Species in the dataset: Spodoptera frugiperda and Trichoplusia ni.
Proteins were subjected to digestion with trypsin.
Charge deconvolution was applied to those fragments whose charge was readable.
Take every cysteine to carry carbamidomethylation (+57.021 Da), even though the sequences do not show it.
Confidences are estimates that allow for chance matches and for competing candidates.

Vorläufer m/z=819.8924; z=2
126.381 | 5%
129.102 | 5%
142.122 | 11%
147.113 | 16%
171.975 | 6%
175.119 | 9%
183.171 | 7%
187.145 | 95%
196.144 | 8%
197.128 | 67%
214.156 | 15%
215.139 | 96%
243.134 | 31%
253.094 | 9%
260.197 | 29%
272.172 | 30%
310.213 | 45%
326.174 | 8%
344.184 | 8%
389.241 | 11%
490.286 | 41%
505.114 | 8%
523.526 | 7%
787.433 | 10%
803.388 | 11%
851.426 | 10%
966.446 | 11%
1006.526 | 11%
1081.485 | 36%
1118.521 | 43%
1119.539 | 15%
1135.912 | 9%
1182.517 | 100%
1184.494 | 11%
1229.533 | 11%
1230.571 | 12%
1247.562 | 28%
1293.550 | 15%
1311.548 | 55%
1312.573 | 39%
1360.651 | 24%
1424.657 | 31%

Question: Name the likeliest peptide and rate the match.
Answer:
* ITIETDDDM(ox)VTEIK (confidence 99%)

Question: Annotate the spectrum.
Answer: 147.113: y1+, 260.197: y2+, 389.241: y3+, 490.286: y4+, 851.426: y7+, 966.446: y8+, 1081.485: y9+, 1182.517: y10+, 1311.548: y11+, 1424.657: y12+, 215.139: b2+, 129.102: y1-H2O+, 1118.521: y10-CH4SO+, 1247.562: y11-CH4SO+, 1293.550: y11-H2O+, 1360.651: y12-CH4SO+, 197.128: b2-H2O+, 310.213: b3-H2O+, 187.145: a2+, 243.134: internal-IE, 344.184: internal-TIE

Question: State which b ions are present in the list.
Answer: b2.

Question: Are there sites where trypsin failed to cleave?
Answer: No.

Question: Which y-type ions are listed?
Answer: y1, y2, y3, y4, y7, y8, y9, y10, y11 and y12.

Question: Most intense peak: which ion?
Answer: m/z 1182.517 is labelled y10+, which refers to the last 10 residues (TDDDMVTEIK), charge 1+.